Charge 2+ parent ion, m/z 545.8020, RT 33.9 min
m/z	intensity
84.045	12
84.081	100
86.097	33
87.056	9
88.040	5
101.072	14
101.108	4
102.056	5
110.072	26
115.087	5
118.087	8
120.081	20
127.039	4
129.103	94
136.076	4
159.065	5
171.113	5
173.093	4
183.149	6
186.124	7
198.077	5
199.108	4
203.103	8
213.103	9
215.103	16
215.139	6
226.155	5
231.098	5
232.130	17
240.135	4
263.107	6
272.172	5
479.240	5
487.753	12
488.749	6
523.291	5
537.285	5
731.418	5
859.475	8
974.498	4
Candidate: KMKETLQNV (0.90)
Chemical formula: C46H83N13O15S | Mass error: +3.9 ppm | Bond coverage: 3 of 8 | Protein match: Spartin (SPART, Q8N0X7) | Protein positions: 80-88 | Order not fixed by the main ion series: K1-L6
Peak annotations:
immonium E-H2O 84.045
immonium K-NH3 84.081
immonium L/I 86.097
immonium N 87.056
immonium Q 101.072
a1 101.108
immonium E 102.056
y1 118.087
y2-NH3 215.103
y2 232.130
precursor-NH3^2+ 537.285
b6 731.418
b7 859.475

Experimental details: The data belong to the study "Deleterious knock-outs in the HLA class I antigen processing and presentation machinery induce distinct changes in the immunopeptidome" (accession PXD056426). Sample: Homo sapiens. Experimental condition: strain: HAP1; material: cultured cells; extract: HLA class I immunopeptides (W6/32 immunoprecipitation). Protease: none. MS2 spectra: HCD, acquired on Q Exactive HF.